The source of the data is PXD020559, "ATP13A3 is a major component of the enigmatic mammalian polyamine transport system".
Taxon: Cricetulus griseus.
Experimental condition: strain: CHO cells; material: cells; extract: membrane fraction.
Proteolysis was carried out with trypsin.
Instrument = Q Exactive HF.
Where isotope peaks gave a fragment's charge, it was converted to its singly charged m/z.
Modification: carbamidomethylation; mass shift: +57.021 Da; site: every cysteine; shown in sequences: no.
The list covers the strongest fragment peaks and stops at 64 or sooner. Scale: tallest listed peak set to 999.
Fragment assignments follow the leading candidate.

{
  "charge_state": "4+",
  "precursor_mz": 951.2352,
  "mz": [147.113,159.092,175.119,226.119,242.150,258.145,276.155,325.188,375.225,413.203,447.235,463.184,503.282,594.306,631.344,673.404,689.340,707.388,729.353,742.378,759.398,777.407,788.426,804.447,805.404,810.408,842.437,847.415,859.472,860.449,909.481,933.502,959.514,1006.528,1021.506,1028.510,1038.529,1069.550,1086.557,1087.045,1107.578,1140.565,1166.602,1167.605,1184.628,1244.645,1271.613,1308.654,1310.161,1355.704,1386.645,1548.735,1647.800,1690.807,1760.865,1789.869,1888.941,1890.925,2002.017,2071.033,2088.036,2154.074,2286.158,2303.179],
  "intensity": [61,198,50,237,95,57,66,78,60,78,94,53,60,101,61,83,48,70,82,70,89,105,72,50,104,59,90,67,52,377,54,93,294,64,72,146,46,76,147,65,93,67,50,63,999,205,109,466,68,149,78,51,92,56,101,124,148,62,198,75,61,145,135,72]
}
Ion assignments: y(1)+ 147.113, Imm-W 159.092, internal PQ 226.119, b(2)+ 242.150, y(2)-H2O+ 258.145, y(2)+ 276.155, internal PQV 325.188, y(3)+ 375.225, y(4)+ 503.282, y(5)+ 631.344, y(6)-NH3+ 742.378, y(6)+ 759.398, y(7)-H2O+ 842.437, y(7)+ 860.449, y(8)+ 959.514, b(20)-H2O++ 1086.557, b(20)-NH3++ 1087.045, y(10)-NH3+ 1167.605, y(10)+ 1184.628, b(15)+ 1690.807, b(16)+ 1789.869, b(17)+ 1888.941, b(18)+ 2002.017, b(19)-H2O+ 2071.033, b(21)-NH3+ 2286.158, b(21)+ 2303.179
Interpretation: LQSQMSGQQLVEHSHVVLSTLWEPQVTQQQVEK (prob. 90%)
Modifications: none
Precursor error: -1.0 ppm
Matched intensity: 53%
Protein's organism: Cricetulus griseus
Measured neutral mass: 3800.912 Da
Stretches of unproven order: L1-Q2, S3-H15, S19-L21, W22-E23, P24-Q25